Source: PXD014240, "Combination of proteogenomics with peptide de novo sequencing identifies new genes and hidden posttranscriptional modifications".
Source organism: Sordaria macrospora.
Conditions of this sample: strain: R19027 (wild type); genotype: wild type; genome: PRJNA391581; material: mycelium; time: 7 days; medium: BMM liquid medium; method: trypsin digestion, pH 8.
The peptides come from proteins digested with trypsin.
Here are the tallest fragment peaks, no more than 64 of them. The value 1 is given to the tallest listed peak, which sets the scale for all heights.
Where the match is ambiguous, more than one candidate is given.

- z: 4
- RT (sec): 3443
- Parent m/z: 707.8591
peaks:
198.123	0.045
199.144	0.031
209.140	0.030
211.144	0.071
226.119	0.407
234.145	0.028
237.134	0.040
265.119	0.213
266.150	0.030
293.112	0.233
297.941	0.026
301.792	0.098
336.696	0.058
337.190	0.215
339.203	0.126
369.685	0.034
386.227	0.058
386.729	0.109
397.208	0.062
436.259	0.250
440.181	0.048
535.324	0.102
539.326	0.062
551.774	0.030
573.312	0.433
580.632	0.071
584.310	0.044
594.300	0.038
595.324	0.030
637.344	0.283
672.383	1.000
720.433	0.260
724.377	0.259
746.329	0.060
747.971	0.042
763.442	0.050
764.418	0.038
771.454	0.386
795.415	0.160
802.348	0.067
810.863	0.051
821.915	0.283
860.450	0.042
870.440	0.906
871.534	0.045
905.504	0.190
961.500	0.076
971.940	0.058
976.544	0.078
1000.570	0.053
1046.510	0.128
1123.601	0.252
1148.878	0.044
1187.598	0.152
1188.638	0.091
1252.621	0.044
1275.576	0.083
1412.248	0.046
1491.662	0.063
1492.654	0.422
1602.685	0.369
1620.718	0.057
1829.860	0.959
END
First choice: HVPPAAVVVEPIQSEGGDNHASPAFFR
Conf.: probable, 90%
Competing matches: n/a
PTMs: none
Monoisotopic mass: 2827.4042 Da
Measured neutral mass: 2827.407 Da
Peptide ends: one end was not made by the enzyme
Residues whose order the peaks leave open: H1-V2, P3-A6, V9-E10, P11-Q13, S14-E15, G16-D18, N19-H20, P23-R27
What each peak is: int. VV (199.144), a2 (209.140), int. PI (211.144), b2 (237.134), int. PPA (266.150), b7²⁺ (336.696), int. PIQ (339.203), b8²⁺ (386.227), int. PPAAVV (535.324), b6 (573.312), y5 (637.344), b7 (672.383), y6 (724.377), y14²⁺ (746.329), b8 (771.454), y7 (795.415), y9 (1046.510), y12 (1275.576), y14 (1491.662), y15-NH3 (1602.685), y17 (1829.860)